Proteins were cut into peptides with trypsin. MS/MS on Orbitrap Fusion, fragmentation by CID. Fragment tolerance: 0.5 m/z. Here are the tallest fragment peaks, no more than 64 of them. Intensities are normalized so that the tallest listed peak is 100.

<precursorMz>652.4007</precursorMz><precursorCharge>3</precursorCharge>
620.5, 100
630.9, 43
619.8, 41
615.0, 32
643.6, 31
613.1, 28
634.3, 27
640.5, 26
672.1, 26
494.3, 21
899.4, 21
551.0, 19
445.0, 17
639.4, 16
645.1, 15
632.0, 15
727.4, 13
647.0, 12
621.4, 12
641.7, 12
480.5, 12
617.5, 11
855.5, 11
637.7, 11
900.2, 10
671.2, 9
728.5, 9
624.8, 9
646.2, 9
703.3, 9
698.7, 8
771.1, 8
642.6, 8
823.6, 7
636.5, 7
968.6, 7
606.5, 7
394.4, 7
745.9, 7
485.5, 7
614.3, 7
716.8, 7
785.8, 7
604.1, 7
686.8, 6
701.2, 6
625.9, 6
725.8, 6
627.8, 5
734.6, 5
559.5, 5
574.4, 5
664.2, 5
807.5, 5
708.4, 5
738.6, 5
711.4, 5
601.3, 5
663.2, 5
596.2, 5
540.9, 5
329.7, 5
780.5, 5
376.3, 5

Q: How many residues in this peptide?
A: 13 residues.

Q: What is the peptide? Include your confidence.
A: (tmt)-K(tmt)VTTVIQNPMPIR (99%)

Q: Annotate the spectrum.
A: b_4++ at 445.0; b_5++ at 494.3; b_6++ at 551.0; a_1 at 559.5; y_5 at 613.1; y_5 isotope at 614.3; b_7++ at 615.0; b_8++ at 672.1; y_6 at 727.4; y_7 at 855.5; y_8 at 968.6

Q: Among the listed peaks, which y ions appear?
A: y5, y6, y7 and y8.

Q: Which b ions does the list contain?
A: b4, b5, b6, b7 and b8.

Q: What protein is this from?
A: B-cell receptor CD22 (CD22, P20273), residues 421 to 433.

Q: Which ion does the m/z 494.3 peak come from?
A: What appears at m/z 494.3 is b_5++, namely the first 5 residues (KVTTV), charge 2+.